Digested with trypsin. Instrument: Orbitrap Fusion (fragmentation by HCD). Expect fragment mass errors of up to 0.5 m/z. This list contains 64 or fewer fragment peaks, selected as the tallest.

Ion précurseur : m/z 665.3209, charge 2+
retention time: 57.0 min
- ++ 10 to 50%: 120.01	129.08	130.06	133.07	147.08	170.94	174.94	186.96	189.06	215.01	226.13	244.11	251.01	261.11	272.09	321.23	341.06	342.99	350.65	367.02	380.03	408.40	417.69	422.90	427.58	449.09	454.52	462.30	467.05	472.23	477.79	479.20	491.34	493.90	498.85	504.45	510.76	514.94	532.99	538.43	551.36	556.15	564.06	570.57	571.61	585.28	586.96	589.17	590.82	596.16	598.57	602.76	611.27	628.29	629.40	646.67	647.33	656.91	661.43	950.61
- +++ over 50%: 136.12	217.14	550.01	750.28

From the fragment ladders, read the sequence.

Taking the precursor at m/z 665.3209 with its charge of 2+, we get a neutral mass of 1328.627 Da.

y series (read from the C-terminus; start 19.018, water plus a proton):
y1 147.08: +128.06 = K/Q
y2 261.11: +114.03 = N
y3 408.40: +147.29 = F
y4 479.20: +70.80 = A
y5 550.01: +70.81 = A
y7 750.28: +200.27 = a gap consistent with A + E, or C + P, or L/I + S, or T + V
y9 950.61: +200.33 = a gap consistent with A + E, or C + P, or L/I + S, or T + V
Step from the last y ion to MH+: 379.02 = residues left unassigned

b series (read from the N-terminus; start 1.007, a proton):
b2 217.14: +216.13 = a gap consistent with C + L/I, or D + T, or E + S
b3 380.03: +162.89 = Y
b4 467.05: +87.02 = S

Between the cleavages of b 467.05 and y 750.28, by the precursor mass: 113.31 = L/I

Combined: (216.13 Da)YSL(200.27 Da)AAFN(K/Q). These steps give only the mass of each gap. L is written for L/I.

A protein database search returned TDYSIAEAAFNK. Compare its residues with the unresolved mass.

216.13 = TD (calculated 216.075)
200.27 = AE (calculated 200.080)
Its calculated mass is 1328.625 Da, and the precursor gives 1328.627.

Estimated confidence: 99%
Peaks accounted for: 120.01 [immonium F] | 129.08 [y1-H2O] | 136.12 [immonium Y] | 147.08 [y1] | 189.06 [a2] | 217.14 [b2] | 244.11 [y2-NH3] | 261.11 [y2] | 380.03 [b3] | 408.40 [y3] | 449.09 [b4-H2O] | 467.05 [b4] | 479.20 [y4] | 550.01 [y5] | 750.28 [y7] | 950.61 [y9]